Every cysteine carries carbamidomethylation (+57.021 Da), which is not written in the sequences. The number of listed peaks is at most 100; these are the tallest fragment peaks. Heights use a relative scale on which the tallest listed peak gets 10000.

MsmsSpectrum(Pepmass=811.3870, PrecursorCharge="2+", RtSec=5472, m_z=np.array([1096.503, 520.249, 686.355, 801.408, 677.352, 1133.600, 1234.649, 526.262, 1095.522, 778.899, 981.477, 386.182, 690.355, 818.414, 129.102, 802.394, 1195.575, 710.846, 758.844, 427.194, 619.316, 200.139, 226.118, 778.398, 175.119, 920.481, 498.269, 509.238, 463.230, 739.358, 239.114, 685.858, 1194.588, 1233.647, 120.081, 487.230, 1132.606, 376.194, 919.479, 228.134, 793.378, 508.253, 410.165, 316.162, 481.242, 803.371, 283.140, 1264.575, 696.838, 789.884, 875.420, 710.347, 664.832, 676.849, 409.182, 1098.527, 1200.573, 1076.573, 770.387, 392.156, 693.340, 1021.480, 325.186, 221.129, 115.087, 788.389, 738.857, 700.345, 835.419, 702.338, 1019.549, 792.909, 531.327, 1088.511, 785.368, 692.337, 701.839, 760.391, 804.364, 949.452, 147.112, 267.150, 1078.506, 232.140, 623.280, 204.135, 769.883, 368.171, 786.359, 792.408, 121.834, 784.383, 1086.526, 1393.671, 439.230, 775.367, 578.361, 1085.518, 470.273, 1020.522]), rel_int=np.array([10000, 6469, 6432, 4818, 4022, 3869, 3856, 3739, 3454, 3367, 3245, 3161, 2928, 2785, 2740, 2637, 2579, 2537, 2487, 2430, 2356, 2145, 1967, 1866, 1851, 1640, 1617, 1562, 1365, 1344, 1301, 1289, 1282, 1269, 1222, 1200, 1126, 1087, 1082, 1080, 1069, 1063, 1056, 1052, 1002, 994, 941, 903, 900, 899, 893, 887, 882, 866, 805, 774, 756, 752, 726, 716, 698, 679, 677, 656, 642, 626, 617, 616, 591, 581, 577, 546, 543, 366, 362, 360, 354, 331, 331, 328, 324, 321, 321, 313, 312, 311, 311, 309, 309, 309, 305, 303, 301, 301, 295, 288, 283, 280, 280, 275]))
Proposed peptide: SGGPQVN(deam)YQAVGSGSGR
Probability correct: 85%
Alternative assignments: SGGPQVNYQAVGSGSGR with an M+1 precursor 10%
PTMs: deamidation on N7
Formula: C66H104N22O26
Explained intensity: 39%
Neutral mass: 1620.759 Da
Order not fixed by the main ion series: S1-G2, P4-Q5, G14-S15
Identified fragments for the leading candidate: 175.119 y1; 232.140 y2; 376.194 y4; 463.230 y5; 520.249 y6; 619.316 y7; 690.355 y8; 818.414 y9; 981.477 y10; 1096.503 y11; 1195.575 y12; 710.846 y14++; 739.358 y15++; 427.194 b5; 526.262 b6; 701.839 y14-H2O++; 702.338 y14-NH3++; 409.182 b5-H2O; 410.165 b5-NH3; 508.253 b6-H2O; 509.238 b6-NH3; 623.280 b7-H2O; 498.269 a6; 228.134 AVG internal; 283.140 GPQ internal; 325.186 PQV internal

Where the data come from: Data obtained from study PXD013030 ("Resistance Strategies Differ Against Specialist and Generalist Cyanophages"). Sample conditions: organism: Synechococcus; treatment: cyanophage infection. Digest: trypsin. Spectra were acquired by HCD fragmentation; the instrument was Q Exactive.